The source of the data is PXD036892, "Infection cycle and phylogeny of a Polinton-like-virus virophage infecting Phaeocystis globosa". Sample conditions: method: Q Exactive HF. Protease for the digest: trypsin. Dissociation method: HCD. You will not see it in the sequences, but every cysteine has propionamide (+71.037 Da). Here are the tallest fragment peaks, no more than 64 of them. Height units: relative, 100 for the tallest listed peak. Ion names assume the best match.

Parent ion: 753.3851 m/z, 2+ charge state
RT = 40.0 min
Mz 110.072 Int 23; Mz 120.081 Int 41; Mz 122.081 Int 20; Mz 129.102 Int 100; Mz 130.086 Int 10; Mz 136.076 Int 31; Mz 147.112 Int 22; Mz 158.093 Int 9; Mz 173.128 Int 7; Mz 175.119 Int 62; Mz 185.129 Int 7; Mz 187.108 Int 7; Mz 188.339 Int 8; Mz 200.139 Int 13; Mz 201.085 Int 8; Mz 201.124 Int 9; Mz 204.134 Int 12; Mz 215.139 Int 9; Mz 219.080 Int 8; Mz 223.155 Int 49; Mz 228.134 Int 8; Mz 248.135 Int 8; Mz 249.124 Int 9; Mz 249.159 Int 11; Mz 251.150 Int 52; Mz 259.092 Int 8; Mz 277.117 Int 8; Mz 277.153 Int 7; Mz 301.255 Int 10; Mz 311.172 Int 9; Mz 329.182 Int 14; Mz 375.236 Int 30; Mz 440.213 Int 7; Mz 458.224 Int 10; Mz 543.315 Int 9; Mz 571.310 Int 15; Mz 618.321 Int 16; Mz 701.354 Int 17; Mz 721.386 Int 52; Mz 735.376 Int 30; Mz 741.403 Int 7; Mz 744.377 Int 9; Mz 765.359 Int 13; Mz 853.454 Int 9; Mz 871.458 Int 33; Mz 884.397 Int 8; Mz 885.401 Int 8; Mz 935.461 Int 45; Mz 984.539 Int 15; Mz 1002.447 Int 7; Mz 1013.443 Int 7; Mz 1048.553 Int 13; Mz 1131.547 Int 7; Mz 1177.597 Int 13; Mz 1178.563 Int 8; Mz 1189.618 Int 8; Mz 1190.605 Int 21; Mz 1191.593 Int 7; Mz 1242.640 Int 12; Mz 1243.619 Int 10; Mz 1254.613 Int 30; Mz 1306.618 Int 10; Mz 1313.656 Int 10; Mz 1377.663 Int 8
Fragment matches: 175.119 -> y1; 375.236 -> y3; 618.321 -> y6; 765.359 -> y7; 935.461 -> y9; 1048.553 -> y10; 1177.597 -> y11; 1306.618 -> y12; 1377.663 -> y13; 200.139 -> b2; 329.182 -> b3; 458.224 -> b4; 571.310 -> b5; 741.403 -> b7; 1131.547 -> b11; 158.093 -> y1-NH3; 701.354 -> y7-CH4SO; 1242.640 -> y12-CH4SO; 311.172 -> b3-H2O; 440.213 -> b4-H2O; 1313.656 -> b13-H2O; 543.315 -> a5; 721.386 -> precursor-CH4SO 2+; 744.377 -> precursor-H2O 2+
Matches:
  KAEELGLM[Oxidation]AGDTVR, confident
Formula: C62H108N18O23S
Mass error: +0.1 ppm
Matched intensity: 37%
Observed mass: 1504.756 Da